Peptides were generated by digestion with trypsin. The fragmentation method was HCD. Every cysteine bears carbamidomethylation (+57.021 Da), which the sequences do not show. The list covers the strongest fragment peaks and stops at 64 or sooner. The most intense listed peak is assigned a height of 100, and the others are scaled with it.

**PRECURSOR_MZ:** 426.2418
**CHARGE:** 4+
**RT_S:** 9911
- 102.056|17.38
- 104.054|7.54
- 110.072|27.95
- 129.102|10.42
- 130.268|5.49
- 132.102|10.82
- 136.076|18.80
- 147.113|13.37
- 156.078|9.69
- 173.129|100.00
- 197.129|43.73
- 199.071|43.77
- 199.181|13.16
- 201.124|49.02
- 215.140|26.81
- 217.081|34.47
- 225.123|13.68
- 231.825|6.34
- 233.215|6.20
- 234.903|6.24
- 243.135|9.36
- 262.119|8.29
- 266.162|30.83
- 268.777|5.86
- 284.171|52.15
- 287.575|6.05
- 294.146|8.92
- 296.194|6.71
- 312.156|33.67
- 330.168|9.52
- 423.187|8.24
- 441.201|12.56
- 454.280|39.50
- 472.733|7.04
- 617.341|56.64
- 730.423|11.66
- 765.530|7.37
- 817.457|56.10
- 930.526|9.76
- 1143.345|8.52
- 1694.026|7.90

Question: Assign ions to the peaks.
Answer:
- internal LS-28, 173.13
- y5, 617.34
- y7, 817.46
- y2, 284.17
- internal LS, 201.12
- internal SE-18, 199.07
- y4, 454.28
- internal SE, 217.08
- b3-18, 312.16
- y2-18, 266.16
- imm(H), 110.07
- a2, 215.14
- imm(Y), 136.08
- a1, 102.06
- b2-18, 225.12
- y1, 147.11
- b4-18, 441.20
- y6, 730.42
- y1-18, 129.10
- y8, 930.53
- b3, 330.17
- b2, 243.14

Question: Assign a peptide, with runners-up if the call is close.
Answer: ELSELSLLSLYGIHK
ID confidence: 0.99

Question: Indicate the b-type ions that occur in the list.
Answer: b2 and b3.

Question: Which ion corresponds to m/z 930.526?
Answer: m/z 930.526 is assigned as y8, that is, the last 8 residues (LSLYGIHK), charge 1+.

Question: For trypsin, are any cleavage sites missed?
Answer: Zero.

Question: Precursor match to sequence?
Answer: The deviation from the calculated m/z of 426.2410 is +1.9 ppm.